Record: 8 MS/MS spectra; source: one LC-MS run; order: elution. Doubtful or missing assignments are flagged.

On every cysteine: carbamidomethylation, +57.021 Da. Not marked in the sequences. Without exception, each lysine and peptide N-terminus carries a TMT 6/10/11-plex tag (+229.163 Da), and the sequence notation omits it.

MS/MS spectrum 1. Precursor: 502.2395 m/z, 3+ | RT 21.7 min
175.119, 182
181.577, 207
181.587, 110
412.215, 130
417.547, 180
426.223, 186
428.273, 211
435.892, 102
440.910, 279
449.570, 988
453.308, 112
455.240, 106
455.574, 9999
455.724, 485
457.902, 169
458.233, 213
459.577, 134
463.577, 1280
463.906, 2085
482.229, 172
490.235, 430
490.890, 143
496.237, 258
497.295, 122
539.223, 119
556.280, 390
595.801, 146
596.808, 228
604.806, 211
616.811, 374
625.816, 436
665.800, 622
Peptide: CYSNRS[Phospho]PRR [probable]
Monoisotopic mass: 1503.6969 Da
Fragment ions: 175.119 y1; 428.273 y3; 455.724 b5^2+; 490.235 b6-H3PO4^2+; 496.237 parent-H2O^3+; 497.295 y4-H3PO4; 539.223 b6^2+; 616.811 b8-H3PO4^2+; 665.800 b8^2+

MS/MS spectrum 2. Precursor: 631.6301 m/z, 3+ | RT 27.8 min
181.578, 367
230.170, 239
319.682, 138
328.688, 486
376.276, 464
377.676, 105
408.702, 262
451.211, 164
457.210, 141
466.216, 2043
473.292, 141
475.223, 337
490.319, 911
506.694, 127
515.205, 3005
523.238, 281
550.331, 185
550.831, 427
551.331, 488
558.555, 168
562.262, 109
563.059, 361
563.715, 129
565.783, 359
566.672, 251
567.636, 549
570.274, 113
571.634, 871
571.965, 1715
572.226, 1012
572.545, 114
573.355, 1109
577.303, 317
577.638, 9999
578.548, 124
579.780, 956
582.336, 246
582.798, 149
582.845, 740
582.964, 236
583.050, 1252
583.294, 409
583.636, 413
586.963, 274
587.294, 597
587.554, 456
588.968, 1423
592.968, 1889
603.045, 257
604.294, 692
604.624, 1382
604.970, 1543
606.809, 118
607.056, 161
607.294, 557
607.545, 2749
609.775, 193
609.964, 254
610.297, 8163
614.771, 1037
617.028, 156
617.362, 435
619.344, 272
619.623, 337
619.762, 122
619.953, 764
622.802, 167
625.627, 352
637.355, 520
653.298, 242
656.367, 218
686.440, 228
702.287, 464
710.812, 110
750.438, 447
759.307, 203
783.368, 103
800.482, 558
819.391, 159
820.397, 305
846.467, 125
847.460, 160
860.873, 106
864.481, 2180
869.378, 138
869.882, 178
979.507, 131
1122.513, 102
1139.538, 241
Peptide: NRSS[Phospho]CDNIM[Oxidation]NK [possible] or NRS[Phospho]SCDNIM[Oxidation]NK [possible]
Fragment ions, taking the likeliest candidate: 230.170 tag ion; 328.688 b4-H3PO4^2+; 376.276 y1; 377.676 b4^2+; 408.702 b5-H3PO4^2+; 466.216 b6-H3PO4^2+; 473.292 y2-NH3; 490.319 y2; 506.694 b6-NH3^2+; 515.205 b6^2+; 523.238 b7-H3PO4^2+; 563.715 b7-NH3^2+; 570.274 y7^2+; 572.226 b7^2+; 573.355 y3-CH4SO; 579.780 b8-H3PO4^2+; 610.297 parent-CH4SO^3+; 619.344 y3-H2O; 619.762 b8-H2O^2+; 625.627 parent-H2O^3+; 637.355 y3; 653.298 b9-H3PO4^2+; 656.367 b4-H3PO4; 686.440 y4-CH4SO; 702.287 b9^2+; 750.438 y4; 759.307 b10^2+; 800.482 y5-CH4SO; 847.460 y5-NH3; 864.481 y5; 979.507 y6; 1122.513 y7-NH3; 1139.538 y7

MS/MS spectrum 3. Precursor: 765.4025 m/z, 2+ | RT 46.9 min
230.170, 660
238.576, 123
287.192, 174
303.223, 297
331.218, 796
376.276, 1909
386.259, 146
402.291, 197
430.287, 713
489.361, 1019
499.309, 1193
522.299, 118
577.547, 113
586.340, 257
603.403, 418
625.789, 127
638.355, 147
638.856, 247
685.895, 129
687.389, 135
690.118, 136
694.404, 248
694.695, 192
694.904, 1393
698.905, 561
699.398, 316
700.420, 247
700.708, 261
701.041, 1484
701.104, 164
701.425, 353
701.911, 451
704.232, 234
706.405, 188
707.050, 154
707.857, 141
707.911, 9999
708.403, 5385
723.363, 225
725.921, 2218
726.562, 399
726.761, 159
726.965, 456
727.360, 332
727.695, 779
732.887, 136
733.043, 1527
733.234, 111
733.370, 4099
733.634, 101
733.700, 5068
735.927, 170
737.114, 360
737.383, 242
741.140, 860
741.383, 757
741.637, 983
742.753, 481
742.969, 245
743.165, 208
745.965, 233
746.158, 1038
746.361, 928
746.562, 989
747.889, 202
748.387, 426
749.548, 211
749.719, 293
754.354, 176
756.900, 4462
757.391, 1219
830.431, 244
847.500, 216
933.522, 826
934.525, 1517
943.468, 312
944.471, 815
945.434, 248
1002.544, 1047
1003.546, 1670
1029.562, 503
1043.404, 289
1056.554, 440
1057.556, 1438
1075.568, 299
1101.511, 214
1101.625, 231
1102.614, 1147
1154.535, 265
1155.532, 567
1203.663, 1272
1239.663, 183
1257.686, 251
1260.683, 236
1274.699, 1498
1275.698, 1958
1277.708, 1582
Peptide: TVS[Phospho]SENNIK [confident]
Monoisotopic mass: 1528.7904 Da
Fragment ions: 230.170 tag ion; 303.223 a1; 331.218 b1; 376.276 y1; 402.291 a2; 430.287 b2; 489.361 y2; 499.309 b3-H3PO4; 586.340 b4-H3PO4; 603.403 y3; 700.420 y4-NH3; 933.522 y6; 943.468 b7-H3PO4; 1002.544 y7-H3PO4; 1056.554 b8-H3PO4; 1154.535 b8

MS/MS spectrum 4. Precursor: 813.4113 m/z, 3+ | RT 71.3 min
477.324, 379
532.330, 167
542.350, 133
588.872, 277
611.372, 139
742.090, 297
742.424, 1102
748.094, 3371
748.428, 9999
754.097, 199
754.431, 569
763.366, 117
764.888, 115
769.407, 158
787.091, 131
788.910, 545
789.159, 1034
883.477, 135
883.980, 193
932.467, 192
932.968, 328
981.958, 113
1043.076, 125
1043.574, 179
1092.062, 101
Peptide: NVVS[Phospho]EEQS[Phospho]INKDTK [probable]
Monoisotopic mass: 2437.2111 Da
Fragment ions: 477.324 y2; 532.330 y5^2+; 542.350 b3; 588.872 y6^2+; 611.372 b4-H3PO4; 932.467 b12-H3PO4^2+; 932.968 b12-H3PO4^2+ 13C

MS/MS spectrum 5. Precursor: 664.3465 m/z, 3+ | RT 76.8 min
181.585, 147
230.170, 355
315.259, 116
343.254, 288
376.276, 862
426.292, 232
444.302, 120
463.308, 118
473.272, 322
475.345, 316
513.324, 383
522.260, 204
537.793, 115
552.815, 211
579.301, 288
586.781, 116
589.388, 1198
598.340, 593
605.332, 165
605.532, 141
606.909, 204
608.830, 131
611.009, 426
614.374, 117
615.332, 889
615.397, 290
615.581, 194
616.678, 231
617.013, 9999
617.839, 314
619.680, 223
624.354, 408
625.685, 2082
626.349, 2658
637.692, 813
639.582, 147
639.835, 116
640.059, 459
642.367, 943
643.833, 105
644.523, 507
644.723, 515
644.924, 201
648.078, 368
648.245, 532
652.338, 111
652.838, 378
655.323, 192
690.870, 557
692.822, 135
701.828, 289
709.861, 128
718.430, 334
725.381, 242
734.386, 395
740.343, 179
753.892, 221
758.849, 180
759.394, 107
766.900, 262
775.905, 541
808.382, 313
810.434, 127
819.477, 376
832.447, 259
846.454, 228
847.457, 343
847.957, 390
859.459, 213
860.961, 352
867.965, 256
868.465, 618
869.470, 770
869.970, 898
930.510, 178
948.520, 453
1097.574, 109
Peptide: ITS[Phospho]EFRETENVK [probable]
Monoisotopic mass: 1990.0178 Da
Fragment ions: 230.170 tag ion; 315.259 a1; 343.254 b1; 376.276 y1; 426.292 b2-H2O; 444.302 b2; 473.272 b6-H3PO4^2+; 475.345 y2; 513.324 b3-H3PO4; 522.260 b6^2+; 537.793 b7-H3PO4^2+; 552.815 y7^2+; 586.781 b7^2+; 589.388 y3; 617.839 y8-NH3^2+; 626.349 y8^2+; 642.367 b4-H3PO4; 652.838 b9-H3PO4^2+; 690.870 y9^2+; 692.822 b9-H2O^2+; 701.828 b9^2+; 709.861 b10-H3PO4^2+; 718.430 y4; 725.381 y10-H3PO4^2+; 740.343 b4; 758.849 b10^2+; 759.394 b11-H3PO4^2+; 775.905 y11-H3PO4^2+; 808.382 b11^2+; 819.477 y5; 930.510 y6-H2O; 948.520 y6

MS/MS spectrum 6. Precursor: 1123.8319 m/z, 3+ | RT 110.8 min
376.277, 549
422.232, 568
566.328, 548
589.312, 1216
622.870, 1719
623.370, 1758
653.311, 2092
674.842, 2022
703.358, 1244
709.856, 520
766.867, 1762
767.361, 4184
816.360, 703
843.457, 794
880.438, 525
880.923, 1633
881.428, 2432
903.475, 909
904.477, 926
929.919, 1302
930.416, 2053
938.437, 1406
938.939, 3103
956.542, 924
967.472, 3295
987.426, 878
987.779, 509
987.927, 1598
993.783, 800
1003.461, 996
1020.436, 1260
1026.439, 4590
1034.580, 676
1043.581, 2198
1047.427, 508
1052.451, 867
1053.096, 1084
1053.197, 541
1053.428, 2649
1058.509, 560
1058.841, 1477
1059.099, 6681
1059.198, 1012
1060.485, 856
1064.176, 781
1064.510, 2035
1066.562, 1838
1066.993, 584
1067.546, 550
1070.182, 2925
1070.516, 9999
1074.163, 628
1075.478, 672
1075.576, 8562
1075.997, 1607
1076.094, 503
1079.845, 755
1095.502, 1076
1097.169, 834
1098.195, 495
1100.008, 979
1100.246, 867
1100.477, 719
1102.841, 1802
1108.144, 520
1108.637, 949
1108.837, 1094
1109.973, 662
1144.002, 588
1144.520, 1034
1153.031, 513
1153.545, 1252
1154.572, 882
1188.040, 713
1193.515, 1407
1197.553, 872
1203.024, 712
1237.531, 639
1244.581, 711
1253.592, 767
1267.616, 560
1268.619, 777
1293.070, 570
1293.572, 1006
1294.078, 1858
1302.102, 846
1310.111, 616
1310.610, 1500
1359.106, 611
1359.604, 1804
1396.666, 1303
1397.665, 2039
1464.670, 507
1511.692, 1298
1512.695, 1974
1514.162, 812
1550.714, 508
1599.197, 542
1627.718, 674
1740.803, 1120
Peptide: DRNVEINYDS[Phospho]DIDDENSVSINPSM[Oxidation]FR [probable]
Monoisotopic mass: 3368.4707 Da
Fragment ions: 422.232 b5^2+; 589.312 y5-CH4SO; 653.311 y5; 674.842 b9^2+; 703.358 y6-CH4SO; 766.867 b11-H3PO4^2+; 767.361 y6; 843.457 b5; 880.438 y7; 880.923 b13-H3PO4^2+; 881.428 b13-H3PO4^2+ 13C; 903.475 y8-CH4SO; 904.477 y8-CH4SO 13C; 929.919 b13^2+; 930.416 b13^2+ 13C; 938.437 b14-H3PO4^2+; 938.939 b14-H3PO4^2+ 13C; 956.542 b6; 967.472 y8; 987.426 b14^2+; 987.927 b14^2+ 13C; 1153.031 b18-H3PO4^2+; 1193.515 b18-NH3^2+; 1267.616 y11; 1268.619 y11 13C; 1293.070 b20-H2O^2+; 1293.572 b20-NH3^2+; 1294.078 b20-NH3^2+ 13C; 1310.111 b21-H3PO4^2+; 1310.610 b21-H3PO4^2+ 13C; 1359.106 b21^2+; 1359.604 b21^2+ 13C; 1396.666 y12; 1397.665 y12 13C; 1511.692 y13; 1512.695 y13 13C

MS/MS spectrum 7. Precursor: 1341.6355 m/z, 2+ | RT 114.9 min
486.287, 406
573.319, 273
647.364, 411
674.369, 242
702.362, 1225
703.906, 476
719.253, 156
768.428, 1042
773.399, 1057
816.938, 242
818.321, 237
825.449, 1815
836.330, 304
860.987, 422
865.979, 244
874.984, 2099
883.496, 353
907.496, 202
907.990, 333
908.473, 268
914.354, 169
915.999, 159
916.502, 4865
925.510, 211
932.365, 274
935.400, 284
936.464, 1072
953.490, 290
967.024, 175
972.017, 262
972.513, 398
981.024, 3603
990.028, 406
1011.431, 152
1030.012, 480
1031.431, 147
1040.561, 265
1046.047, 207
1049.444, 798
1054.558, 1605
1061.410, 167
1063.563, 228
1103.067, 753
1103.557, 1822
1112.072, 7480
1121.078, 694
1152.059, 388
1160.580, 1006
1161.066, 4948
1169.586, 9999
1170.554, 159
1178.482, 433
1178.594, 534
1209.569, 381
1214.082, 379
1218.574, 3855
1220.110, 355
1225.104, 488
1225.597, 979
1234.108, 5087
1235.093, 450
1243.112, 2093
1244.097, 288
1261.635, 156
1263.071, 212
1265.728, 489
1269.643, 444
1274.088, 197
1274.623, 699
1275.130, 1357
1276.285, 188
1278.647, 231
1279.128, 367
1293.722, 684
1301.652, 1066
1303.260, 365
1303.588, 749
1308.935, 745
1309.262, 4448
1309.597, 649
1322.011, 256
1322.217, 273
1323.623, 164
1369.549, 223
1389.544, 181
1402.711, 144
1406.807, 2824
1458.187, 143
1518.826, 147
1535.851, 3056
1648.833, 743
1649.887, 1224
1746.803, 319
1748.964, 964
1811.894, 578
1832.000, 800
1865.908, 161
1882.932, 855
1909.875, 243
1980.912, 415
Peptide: QQSEAYKIENVT[Phospho]EFDDEV [confident]
Monoisotopic mass: 2681.2515 Da
Fragment ions: 486.287 b2; 573.319 b3; 674.369 a4; 702.362 b4; 768.428 b9^2+; 773.399 b5; 816.938 b10-NH3^2+; 825.449 b10^2+; 836.330 y7-H3PO4; 865.979 b11-H2O^2+; 874.984 b11^2+; 908.473 a6; 916.502 b12-H3PO4^2+; 935.400 y8-H3PO4; 936.464 b6; 981.024 b13-H3PO4^2+; 1030.012 b13^2+; 1049.444 y9-H3PO4; 1054.558 b14-H3PO4^2+; 1112.072 b15-H3PO4^2+; 1152.059 b15-H2O^2+; 1161.066 b15^2+; 1169.586 b16-H3PO4^2+; 1178.482 y10-H3PO4; 1209.569 b16-H2O^2+; 1218.574 b16^2+; 1234.108 b17-H3PO4^2+; 1265.728 a7; 1274.088 b17-H2O^2+; 1293.722 b7; 1389.544 y11; 1406.807 b8; 1518.826 b9-NH3; 1535.851 b9; 1648.833 y12-H3PO4; 1649.887 b10; 1746.803 y12; 1748.964 b11; 1811.894 y13-H3PO4; 1832.000 b12-H3PO4; 1882.932 y14-H3PO4; 1909.875 y13; 1980.912 y14

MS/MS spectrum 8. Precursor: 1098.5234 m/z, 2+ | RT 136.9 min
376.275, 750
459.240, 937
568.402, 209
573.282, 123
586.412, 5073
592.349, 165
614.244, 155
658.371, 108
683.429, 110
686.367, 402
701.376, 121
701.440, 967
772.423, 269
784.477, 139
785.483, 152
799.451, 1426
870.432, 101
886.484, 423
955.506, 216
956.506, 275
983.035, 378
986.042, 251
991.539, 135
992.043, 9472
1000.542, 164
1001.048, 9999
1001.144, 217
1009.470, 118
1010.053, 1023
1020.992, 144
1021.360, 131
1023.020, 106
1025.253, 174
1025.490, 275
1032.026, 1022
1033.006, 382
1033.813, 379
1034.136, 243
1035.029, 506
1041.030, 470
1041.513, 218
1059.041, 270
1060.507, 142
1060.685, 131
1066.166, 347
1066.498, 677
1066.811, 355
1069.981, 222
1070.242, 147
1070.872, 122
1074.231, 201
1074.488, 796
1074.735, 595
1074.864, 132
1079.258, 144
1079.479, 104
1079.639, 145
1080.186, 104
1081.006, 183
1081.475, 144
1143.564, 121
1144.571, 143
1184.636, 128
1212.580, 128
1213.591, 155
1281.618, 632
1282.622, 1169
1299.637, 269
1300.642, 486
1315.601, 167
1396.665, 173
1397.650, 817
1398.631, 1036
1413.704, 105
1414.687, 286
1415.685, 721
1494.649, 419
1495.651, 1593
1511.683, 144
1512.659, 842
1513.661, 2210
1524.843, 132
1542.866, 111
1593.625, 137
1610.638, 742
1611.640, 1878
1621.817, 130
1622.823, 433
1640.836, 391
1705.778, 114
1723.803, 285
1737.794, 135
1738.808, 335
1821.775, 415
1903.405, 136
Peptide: GGDNIISS[Phospho]NFT[Phospho]DPLK [confident]
Monoisotopic mass: 2195.0318 Da
Fragment ions: 376.275 y1; 459.240 b3; 568.402 y3-H2O; 573.282 b4; 586.412 y3; 658.371 a5; 683.429 y4-H2O; 686.367 b5; 701.440 y4; 784.477 y5-H3PO4; 799.451 b6; 886.484 b7; 955.506 b8-H3PO4; 1143.564 y7; 1144.571 y7 13C; 1212.580 y8-H3PO4; 1213.591 y8-H3PO4 13C; 1512.659 b12-H3PO4; 1610.638 b12; 1737.794 y12

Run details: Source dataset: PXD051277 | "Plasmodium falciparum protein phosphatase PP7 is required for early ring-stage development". Sample origin: Plasmodium falciparum 3D7. The study examines the role of the calcium-dependent phosphatase PP7 in asexual blood-stage Plasmodium falciparum using a rapamycin-inducible DiCre gene disruption line. Schizonts from vehicle (DMSO) and rapamycin-treated PP7-HA:loxP parasites (five replicates each) were pooled into one TMT10plex set for phosphoproteomics, so each run mixes both conditions. Conditions of this sample: strain: 3D7 DiCre PP7-HA:loxP; material: schizonts (saponin-lysed parasite pellet); medium: RPMI 1640 with Albumax II in human erythrocytes; extract: SMOAC phosphopeptide enrichment, basic reversed-phase fractionation; tmt channels: vehicle (DMSO) vs rapamycin-induced PP7 disruption, 5 each; fraction: fraction 4. Protease: trypsin. Measured on Orbitrap Eclipse (CID).